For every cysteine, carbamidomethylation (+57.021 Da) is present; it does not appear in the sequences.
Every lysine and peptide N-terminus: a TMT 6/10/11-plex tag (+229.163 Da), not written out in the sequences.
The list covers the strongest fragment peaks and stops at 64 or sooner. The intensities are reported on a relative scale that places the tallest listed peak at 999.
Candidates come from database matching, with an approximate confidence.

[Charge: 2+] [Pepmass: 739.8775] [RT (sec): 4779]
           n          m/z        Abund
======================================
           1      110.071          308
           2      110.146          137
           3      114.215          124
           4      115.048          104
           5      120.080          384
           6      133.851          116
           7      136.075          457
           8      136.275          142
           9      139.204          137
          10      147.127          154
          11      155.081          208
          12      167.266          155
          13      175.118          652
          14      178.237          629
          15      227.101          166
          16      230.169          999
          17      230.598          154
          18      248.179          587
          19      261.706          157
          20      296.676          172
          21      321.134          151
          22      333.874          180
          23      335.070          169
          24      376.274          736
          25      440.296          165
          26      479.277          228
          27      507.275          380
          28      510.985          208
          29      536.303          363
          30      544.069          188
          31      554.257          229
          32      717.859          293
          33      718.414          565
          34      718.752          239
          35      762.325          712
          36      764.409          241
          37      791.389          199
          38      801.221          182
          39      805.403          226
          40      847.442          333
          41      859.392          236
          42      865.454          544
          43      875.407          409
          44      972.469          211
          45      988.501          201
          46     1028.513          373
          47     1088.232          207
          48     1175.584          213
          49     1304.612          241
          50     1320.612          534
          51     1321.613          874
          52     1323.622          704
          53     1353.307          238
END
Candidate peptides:
  GGYIGSTYFER: confident, 99%
Modifications: only the fixed ones
Monoisotopic mass: 1477.7404 Da
Mass error: +0.0 ppm
Explained intensity: 32%
Cleavages seen: 7 of 10
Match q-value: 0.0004
Taxon: Felis catus
Observed mass: 1477.740 Da
Residues the ladder does not order: G1-Y3, G5-S6
Annotated peaks: 120.080 [Imm-F], 136.075 [Imm-Y], 175.118 [y1], 230.169 [cleaved tag], 479.277 [a3], 507.275 [b3], 764.409 [b6], 847.442 [b7-H2O], 859.392 [y7], 865.454 [b7], 972.469 [y8], 1028.513 [b8], 1175.584 [b9], 1304.612 [b10]

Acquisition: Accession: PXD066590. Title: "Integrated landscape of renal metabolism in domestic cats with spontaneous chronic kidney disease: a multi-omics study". Sample origin: Felis catus. Sample conditions: material: kidney cortex. Peptides were produced with trypsin as the protease. Instrument of acquisition: Orbitrap Fusion Lumos.